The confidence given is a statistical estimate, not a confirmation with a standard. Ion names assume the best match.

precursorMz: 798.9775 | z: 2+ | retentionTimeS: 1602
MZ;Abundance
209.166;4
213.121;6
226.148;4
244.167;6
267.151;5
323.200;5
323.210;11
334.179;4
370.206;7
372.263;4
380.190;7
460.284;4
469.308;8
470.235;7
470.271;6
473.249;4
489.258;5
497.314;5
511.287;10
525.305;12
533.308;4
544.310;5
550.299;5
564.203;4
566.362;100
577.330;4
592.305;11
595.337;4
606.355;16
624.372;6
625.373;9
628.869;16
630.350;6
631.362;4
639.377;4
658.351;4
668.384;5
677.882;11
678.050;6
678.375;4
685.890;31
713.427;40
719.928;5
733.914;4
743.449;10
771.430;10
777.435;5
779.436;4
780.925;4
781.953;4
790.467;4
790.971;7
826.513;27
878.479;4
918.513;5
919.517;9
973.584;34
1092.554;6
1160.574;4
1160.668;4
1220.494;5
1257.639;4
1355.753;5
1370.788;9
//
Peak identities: 209.166 (b2-H2O), 244.167 (y2), 323.210 (b4-H2O), 372.263 (y3), 469.308 (y4), 470.271 (FPPK internal), 525.305 (b6), 544.310 (PSVFI internal), 566.362 (y5), 606.355 (b7-H2O), 624.372 (b7), 628.869 (y11++), 668.384 (b13-H2O++), 685.890 (y13++), 713.427 (y6), 733.914 (y14-NH3++), 771.430 (b8), 790.467 (precursor-NH3++), 790.971 (precursor-NH3++ 13C), 826.513 (y7), 973.584 (y8), 1370.788 (y13)
Candidates:
1) LLGGPSVFIFPPKPK (45%)
2) LLGGPSVFLFPPKPK (45%)
3) ILGGPSVFIFPPKPK (5%)
The sequence fits with Ile and with Leu.

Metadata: The sample was prepared from Homo sapiens. The sample: strain: NCI-H295R; treatment: control IgG pull-down; extract: immunoprecipitation. Peptides were produced with trypsin as the protease. Source instrument: Bruker Daltonics timsTOF series.